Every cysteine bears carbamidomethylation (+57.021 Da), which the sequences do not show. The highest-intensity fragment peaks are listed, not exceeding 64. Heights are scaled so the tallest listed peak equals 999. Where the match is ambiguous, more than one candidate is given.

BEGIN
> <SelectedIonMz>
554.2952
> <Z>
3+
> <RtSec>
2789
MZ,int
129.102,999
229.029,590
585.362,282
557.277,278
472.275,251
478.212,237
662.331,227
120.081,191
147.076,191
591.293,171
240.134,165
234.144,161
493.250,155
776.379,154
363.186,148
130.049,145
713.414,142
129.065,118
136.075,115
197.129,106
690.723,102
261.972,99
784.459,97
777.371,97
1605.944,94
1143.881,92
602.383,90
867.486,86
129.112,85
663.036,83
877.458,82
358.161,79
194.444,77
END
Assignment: KTIEIQATNALDEKS, probability 99%
PTMs: none | Molecular formula: C70H121N19O27 | Calculated mass: 1659.8679 Da | Precursor mass error: -2.5 ppm | Matched intensity: 34% | Cleavages seen: 10 of 14 | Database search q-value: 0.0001 | Protein match: Leucine zipper transcription factor-like protein 1 (LZTFL1, Q9NQ48) | Protein positions: 169-183 | Organism: Homo sapiens
Interpreted peaks: {"y2": 234.144, "y3": 363.186, "y4": 478.212, "y5": 591.293, "y6": 662.331, "y7": 776.379, "b4": 472.275, "b5": 585.362, "b6": 713.414, "b7": 784.459, "b8-H2O": 867.486, "internal-LDE": 358.161}

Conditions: In terms of species, the sample is from Homo sapiens. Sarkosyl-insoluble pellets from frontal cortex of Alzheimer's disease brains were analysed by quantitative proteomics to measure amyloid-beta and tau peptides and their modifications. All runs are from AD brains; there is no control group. Conditions of this sample: material: frontal cortex; clinical group: Alzheimer's disease. The digesting enzyme was Lys-N. Acquisition details: instrument Orbitrap Eclipse, fragmentation HCD.